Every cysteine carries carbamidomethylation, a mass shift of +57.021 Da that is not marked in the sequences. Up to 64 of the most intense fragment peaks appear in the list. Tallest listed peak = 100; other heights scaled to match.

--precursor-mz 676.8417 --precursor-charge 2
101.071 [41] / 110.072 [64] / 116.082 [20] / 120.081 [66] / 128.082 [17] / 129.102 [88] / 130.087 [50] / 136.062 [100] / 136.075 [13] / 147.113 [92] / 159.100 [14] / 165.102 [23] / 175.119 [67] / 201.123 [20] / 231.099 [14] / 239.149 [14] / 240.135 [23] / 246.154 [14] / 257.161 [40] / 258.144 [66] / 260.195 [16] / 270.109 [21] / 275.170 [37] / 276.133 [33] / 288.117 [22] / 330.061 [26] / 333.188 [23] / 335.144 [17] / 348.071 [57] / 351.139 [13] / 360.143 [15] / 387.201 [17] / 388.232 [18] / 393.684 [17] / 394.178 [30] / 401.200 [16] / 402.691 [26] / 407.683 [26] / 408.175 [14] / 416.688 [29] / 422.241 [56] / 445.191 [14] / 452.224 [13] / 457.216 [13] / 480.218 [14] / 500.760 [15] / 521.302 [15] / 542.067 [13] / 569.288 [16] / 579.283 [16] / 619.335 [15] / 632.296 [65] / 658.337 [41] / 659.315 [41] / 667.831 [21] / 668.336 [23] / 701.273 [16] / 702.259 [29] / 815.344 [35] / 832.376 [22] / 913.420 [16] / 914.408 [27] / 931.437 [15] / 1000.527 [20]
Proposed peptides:
1. QSHHDNIVFQK 99%
Modifications: none
Molecular formula: C59H89N19O18
Monoisotopic mass: 1351.6633 Da
Bonds covered: 7 of 10
Protein: Protein tfg-1 (tfg-1, Q9U1W1)
Taxon: Caenorhabditis elegans
Measured neutral mass: 1351.669 Da
Identified fragments:
147.113 → y(1)+
275.170 → y(2)+
422.241 → y(3)+
521.302 → y(4)+
1000.527 → y(8)+
500.760 → y(8)++
569.288 → y(9)++
360.143 → b(6)++
832.376 → b(7)+
416.688 → b(7)++
931.437 → b(8)+
129.102 → y(1)-H2O+
130.087 → y(1)-NH3+
257.161 → y(2)-H2O+
258.144 → y(2)-NH3+
335.144 → b(3)-H2O+
701.273 → b(6)-H2O+
702.259 → b(6)-NH3+
351.139 → b(6)-H2O++
815.344 → b(7)-NH3+
407.683 → b(7)-H2O++
408.175 → b(7)-NH3++
913.420 → b(8)-H2O+
914.408 → b(8)-NH3+
457.216 → b(8)-H2O++
101.071 → a(1)+
667.831 → prec-H2O++
668.336 → prec-NH3++
276.133 → int. FQ
480.218 → int. HDNI
110.072 → Imm-H
120.081 → Imm-F

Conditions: The study's record names Caenorhabditis elegans and Homo sapiens. Protease for the digest: trypsin. The spectra come from Q Exactive HF, and fragmentation was by HCD.